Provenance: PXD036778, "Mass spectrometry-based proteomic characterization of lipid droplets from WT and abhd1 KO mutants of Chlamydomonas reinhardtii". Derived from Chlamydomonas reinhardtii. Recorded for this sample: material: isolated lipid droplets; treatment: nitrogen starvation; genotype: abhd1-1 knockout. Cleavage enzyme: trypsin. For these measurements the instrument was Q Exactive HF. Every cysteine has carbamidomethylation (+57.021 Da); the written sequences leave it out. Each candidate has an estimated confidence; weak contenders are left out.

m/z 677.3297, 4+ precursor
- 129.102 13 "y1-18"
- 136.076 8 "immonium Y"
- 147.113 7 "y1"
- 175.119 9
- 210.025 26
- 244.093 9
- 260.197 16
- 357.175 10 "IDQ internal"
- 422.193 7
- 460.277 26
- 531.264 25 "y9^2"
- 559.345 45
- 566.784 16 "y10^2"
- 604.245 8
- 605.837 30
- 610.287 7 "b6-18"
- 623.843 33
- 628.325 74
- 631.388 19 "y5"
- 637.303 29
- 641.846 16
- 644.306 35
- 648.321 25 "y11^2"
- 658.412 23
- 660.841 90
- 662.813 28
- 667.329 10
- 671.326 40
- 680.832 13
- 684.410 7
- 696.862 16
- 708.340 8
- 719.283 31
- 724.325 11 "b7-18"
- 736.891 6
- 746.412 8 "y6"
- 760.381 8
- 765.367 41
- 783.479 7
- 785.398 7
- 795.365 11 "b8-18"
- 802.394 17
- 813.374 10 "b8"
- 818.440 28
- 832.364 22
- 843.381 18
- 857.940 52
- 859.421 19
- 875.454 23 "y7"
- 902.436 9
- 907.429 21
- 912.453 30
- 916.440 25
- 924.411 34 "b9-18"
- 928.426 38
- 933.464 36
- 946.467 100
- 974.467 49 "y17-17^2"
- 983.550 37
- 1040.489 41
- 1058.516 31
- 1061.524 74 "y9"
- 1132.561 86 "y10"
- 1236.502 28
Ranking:
  EGPTKDNAEIDQLYADAEDQRLSK: very likely
Mods: none
Theoretical neutral mass: 2705.2780 Da
Share of listed intensity explained: 26%
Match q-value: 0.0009
Protein match: Glycerol-3-phosphate acyltransferase (CHLRE_06g273250v5, H9CTH0)
Residues: 48-71
Neutral mass: 2705.290 Da
Probably mixed in: MDNSRDLNM[Oxidation]DCVVAEIK, charge 3, m/z 675.97; its peaks: y2 260.197, y4 460.277, y5 559.345, y6 658.412, y7 818.440, b7 832.364